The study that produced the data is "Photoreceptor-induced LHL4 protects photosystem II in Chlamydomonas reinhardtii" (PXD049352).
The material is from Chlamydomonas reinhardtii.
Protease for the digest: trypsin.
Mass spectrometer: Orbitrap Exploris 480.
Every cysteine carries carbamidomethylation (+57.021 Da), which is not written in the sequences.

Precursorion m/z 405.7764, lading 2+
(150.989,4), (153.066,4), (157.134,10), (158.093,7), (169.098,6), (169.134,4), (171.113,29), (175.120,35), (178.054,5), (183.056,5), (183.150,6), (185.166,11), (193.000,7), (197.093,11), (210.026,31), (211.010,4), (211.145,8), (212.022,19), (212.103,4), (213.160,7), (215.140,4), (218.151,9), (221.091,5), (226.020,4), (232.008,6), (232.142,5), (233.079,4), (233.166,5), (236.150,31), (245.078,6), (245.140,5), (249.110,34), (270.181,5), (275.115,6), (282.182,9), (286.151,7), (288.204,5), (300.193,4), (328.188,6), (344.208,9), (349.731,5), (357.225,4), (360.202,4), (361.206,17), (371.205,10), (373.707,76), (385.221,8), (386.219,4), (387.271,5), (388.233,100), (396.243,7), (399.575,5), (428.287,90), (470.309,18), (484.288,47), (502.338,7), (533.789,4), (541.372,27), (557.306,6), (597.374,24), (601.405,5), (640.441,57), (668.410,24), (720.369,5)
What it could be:
  AVVIPLAK (prob. 0.90)
PTMs: none
Chemical formula: C39H71N9O9
Error: +1.0 ppm
Explained intensity: 24%
Backbone bonds with an ion: 4 of 7
Neutral mass: 809.538 Da
Residues the ladder does not order: A1-V2, P5-L6, A7-K8
Matched peaks:
171.113  b2
218.151  y2
270.181  b3
282.182  PLA internal
428.287  y4
541.372  y5
640.441  y6